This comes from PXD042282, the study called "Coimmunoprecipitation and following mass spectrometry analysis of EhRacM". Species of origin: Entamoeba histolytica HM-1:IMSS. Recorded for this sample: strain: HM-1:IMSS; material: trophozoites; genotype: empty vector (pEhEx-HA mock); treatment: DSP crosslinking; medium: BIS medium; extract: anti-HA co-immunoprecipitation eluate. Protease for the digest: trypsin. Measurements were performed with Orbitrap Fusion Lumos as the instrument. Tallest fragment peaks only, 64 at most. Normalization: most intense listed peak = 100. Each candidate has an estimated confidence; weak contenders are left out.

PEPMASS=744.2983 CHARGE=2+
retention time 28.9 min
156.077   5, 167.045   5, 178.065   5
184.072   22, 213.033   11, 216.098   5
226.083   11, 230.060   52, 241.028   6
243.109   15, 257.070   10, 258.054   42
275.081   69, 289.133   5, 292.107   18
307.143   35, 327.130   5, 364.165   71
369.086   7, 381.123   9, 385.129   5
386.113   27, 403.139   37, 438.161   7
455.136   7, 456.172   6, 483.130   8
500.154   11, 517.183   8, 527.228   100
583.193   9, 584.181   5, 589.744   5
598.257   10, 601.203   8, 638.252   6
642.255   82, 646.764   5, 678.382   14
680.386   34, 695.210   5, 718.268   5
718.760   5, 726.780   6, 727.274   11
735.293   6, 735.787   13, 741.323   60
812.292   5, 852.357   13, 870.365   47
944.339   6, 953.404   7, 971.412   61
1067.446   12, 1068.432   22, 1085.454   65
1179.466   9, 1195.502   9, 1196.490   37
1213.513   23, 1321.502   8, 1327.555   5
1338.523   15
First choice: C(+57.02)NQNTEVDYGC(+57.02)K
Reliability: high, 99%
Molecular formula: C58H90N18O24S2 | Error: +0.2 ppm | Share of listed intensity explained: 75% | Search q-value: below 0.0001
Fragment assignments:
156.077   5 ?, 167.045   5 ?, 178.065   5 ?
184.072   22 ?, 213.033   11 ?, 216.098   5 int NT
226.083   11 ?, 230.060   52 ?, 241.028   6 ?
243.109   15 int NQ, 257.070   10 b2-H2O+, 258.054   42 b2-NH3+
275.081   69 b2+, 289.133   5 y2-H2O+, 292.107   18 ?
307.143   35 y2+, 327.130   5 ?, 364.165   71 y3+
369.086   7 ?, 381.123   9 int YGC(+57.02), 385.129   5 b3-H2O+
386.113   27 b3-NH3+, 403.139   37 b3+, 438.161   7 ?
455.136   7 ?, 456.172   6 ?, 483.130   8 ?
500.154   11 b4-NH3+, 517.183   8 b4+, 527.228   100 y4+
583.193   9 ?, 584.181   5 ?, 589.744   5 ?
598.257   10 y10-H2O++, 601.203   8 b5-NH3+, 638.252   6 ?
642.255   82 y5+, 646.764   5 ?, 678.382   14 ?
680.386   34 ?, 695.210   5 ?, 718.268   5 ?
718.760   5 ?, 726.780   6 ?, 727.274   11 ?
735.293   6 precursor-H2O++, 735.787   13 precursor-NH3++, 741.323   60 y6+
812.292   5 ?, 852.357   13 y7-H2O+, 870.365   47 y7+
944.339   6 b8-NH3+, 953.404   7 y8-H2O+, 971.412   61 y8+
1067.446   12 y9-H2O+, 1068.432   22 y9-NH3+, 1085.454   65 y9+
1179.466   9 ?, 1195.502   9 y10-H2O+, 1196.490   37 y10-NH3+
1213.513   23 y10+, 1321.502   8 ?, 1327.555   5 y11+
1338.523   15 ?